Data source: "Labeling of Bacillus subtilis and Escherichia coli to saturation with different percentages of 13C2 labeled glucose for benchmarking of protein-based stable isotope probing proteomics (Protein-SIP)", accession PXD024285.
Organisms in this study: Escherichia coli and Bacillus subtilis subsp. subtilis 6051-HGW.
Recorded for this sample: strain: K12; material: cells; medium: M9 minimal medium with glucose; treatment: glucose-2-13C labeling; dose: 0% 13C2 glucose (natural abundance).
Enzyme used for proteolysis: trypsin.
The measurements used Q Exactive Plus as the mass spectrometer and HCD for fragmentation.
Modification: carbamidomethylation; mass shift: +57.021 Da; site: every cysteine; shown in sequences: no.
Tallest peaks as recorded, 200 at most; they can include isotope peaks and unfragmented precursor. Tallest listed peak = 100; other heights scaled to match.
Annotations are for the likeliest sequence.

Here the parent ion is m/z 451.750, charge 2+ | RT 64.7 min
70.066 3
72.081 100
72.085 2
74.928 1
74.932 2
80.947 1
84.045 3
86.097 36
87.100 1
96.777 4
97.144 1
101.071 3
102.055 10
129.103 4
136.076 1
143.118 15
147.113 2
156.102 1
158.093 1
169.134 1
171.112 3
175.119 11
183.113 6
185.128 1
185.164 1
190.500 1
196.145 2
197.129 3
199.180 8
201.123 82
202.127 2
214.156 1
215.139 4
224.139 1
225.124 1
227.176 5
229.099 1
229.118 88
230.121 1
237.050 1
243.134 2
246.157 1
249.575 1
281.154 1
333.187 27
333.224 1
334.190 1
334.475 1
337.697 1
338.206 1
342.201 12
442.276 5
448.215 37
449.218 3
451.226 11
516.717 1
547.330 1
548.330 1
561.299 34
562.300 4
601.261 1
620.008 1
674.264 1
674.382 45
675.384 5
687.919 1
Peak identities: immonium V 72.081, immonium E-H2O 84.045, immonium L/I 86.097, immonium L/I iso1 87.100, immonium E 102.055, y1-NH3 158.093, y1 175.119, int LL-CO 199.180, a2 201.123, a2 iso1 202.127, int EL-CO 215.139, int EL-H2O 225.124, int LL 227.176, b2 229.118, b2 iso1 230.121, int EL 243.134, y2 246.157, y5^2+ 281.154, y3 333.187, y3 iso1 334.190, y6^2+ 337.697, b3 342.201, y4 448.215, y4 iso1 449.218, y5 561.299, y5 iso1 562.300, y6 674.382, y6 iso1 675.384
Best candidate: VELLDSAR
Certainty: 99%
Monoisotopic mass: 901.4869 Da
Protein's organism: Escherichia coli
Residues the ladder does not order: V1-E2